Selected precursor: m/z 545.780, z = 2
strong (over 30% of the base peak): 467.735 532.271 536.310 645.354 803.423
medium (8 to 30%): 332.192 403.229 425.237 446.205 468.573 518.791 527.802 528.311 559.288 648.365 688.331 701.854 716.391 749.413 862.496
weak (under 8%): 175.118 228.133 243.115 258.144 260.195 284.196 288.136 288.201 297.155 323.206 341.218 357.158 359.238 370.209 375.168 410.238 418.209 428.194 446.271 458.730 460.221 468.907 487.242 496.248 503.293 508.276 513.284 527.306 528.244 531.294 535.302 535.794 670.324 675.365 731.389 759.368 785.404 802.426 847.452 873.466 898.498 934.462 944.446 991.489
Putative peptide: VGMSALQ[Deamidated]AGQK
Assignment confidence: confident
Other possibilities: none
Molecular formula: C45H79N13O16S; Intensity explained: 52%; Bond coverage: 9 of 10; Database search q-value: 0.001; Stretches of unproven order: G9-Q10
Fragment annotation: 645.35 is y6, 803.42 is y8, 467.74 is y9^2, 532.27 is y5, 716.39 is y7, 446.21 is b5, 403.23 is y4, 332.19 is y3, 688.33 is b7, 559.29 is b6, 428.19 is b5-H2O, 944.45 is b10, 759.37 is b8, 991.49 is y10, 458.73 is y9-H2O^2, 375.17 is b4, 357.16 is b4-H2O, 934.46 is y9, 496.25 is y10^2, 288.14 is b3, 418.21 is a5, 670.32 is b7-H2O, 487.24 is y10-H2O^2, 531.29 is a6, 258.14 is y2-NH3

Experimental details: Digestion enzyme: trypsin. Instrument = LTQ Orbitrap Velos; fragmentation = CID.